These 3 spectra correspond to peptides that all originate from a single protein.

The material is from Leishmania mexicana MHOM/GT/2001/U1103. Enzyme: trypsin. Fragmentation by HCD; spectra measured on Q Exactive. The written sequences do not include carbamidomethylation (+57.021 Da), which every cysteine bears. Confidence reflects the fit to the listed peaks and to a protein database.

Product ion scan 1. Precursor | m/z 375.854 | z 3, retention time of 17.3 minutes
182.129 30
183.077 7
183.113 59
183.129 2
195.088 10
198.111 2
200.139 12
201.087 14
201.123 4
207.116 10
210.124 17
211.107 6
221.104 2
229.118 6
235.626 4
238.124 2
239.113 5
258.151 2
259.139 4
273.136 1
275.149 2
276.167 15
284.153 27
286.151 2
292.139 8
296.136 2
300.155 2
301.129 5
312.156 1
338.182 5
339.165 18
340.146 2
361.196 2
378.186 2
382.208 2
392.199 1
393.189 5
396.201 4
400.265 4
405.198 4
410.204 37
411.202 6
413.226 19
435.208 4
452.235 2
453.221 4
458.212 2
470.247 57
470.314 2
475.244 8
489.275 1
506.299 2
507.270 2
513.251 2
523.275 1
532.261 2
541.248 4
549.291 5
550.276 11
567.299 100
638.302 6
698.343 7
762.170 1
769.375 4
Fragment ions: [(276.17, "y2"), (413.23, "y3"), (207.12, "y3^2"), (470.25, "y4"), (235.63, "y4^2"), (567.30, "y5"), (284.15, "y5^2"), (698.34, "y6"), (769.38, "y7"), (259.14, "y2-NH3"), (396.20, "y3-NH3"), (198.11, "y3-H2O^2"), (452.24, "y4-H2O"), (453.22, "y4-NH3"), (549.29, "y5-H2O"), (550.28, "y5-NH3"), (275.15, "y5-H2O^2"), (210.12, "b2-H2O"), (211.11, "b2-NH3"), (339.17, "b3-H2O"), (410.20, "b4-H2O"), (541.25, "b5-H2O"), (638.30, "b6-H2O"), (200.14, "a2"), (183.08, "EA-H2O internal"), (195.09, "GH internal"), (201.09, "EA internal"), (201.12, "VE-CO internal"), (221.10, "HT-H2O internal"), (229.12, "VE internal"), (239.11, "HT internal"), (292.14, "PGH internal"), (296.14, "GHT internal"), (300.16, "VEA internal"), (393.19, "PGHT internal")]
Top candidate: QVEAMPGHTR, probability 0.99

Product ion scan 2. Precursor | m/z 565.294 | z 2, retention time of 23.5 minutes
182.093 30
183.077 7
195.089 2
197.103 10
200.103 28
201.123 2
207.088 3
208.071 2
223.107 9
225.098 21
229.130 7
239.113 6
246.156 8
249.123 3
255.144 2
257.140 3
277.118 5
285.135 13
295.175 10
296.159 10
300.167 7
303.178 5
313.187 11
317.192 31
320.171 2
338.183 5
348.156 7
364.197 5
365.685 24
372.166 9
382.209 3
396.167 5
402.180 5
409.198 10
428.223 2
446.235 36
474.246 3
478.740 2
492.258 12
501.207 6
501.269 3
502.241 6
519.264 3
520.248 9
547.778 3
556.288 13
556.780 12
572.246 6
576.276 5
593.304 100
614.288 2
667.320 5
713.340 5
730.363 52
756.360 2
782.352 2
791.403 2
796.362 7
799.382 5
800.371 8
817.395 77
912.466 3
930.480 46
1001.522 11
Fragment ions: [(246.16, "y2"), (317.19, "y3"), (446.24, "y4"), (593.30, "y5"), (730.36, "y6"), (365.69, "y6^2"), (817.40, "y7"), (409.20, "y7^2"), (930.48, "y8"), (1001.52, "y9"), (200.10, "b2"), (313.19, "b3"), (229.13, "y2-NH3"), (300.17, "y3-NH3"), (428.22, "y4-H2O"), (576.28, "y5-NH3"), (713.34, "y6-NH3"), (799.38, "y7-H2O"), (800.37, "y7-NH3"), (912.47, "y8-H2O"), (492.26, "y9-H2O^2"), (182.09, "b2-H2O"), (183.08, "b2-NH3"), (295.18, "b3-H2O"), (296.16, "b3-NH3"), (382.21, "b4-H2O"), (519.26, "b5-H2O"), (520.25, "b5-NH3"), (667.32, "b6-NH3"), (796.36, "b7-NH3"), (556.29, "precursor-H2O^2"), (556.78, "precursor-NH3^2"), (197.10, "SH-CO internal"), (201.12, "LS internal"), (207.09, "SH-H2O internal"), (225.10, "SH internal"), (249.12, "FE-CO internal"), (257.14, "HF-CO internal"), (277.12, "FE internal"), (285.14, "HF internal"), (320.17, "LSH-H2O internal"), (338.18, "LSH internal"), (348.16, "FEA internal"), (372.17, "SHF internal"), (501.21, "SHFE internal")]
Top candidate: QALSHFEAAR, probability 0.99

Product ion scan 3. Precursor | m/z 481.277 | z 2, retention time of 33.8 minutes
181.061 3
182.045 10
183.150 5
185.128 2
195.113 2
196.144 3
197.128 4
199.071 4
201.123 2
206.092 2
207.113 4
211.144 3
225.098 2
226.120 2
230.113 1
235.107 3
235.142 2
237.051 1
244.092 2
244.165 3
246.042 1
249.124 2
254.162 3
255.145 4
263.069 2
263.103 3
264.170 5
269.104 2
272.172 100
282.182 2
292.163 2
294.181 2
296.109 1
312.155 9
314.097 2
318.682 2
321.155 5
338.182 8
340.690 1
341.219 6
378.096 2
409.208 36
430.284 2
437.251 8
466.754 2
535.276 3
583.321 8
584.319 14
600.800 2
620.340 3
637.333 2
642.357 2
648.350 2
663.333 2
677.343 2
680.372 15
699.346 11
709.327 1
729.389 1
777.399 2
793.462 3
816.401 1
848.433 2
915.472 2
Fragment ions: [(272.17, "y2"), (583.32, "y5"), (292.16, "y5^2"), (680.37, "y6"), (340.69, "y6^2"), (793.46, "y7"), (282.18, "b3"), (254.16, "y2-H2O"), (255.15, "y2-NH3"), (264.17, "b3-H2O"), (183.15, "PL-CO internal"), (195.11, "PP internal"), (197.13, "PV internal"), (211.14, "PL internal"), (294.18, "PPV internal"), (312.16, "PVD internal"), (409.21, "PPVD internal")]
Top candidate: APLPPVDPR, probability 0.99

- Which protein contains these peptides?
  Uncharacterized protein (LMXM_06_0440, E9AKS3).

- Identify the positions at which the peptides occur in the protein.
  QALSHFEAAR (236-245), APLPPVDPR (432-440), QVEAMPGHTR (448-457).

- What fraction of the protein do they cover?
  Covered: 29 of 993 residues = 3%.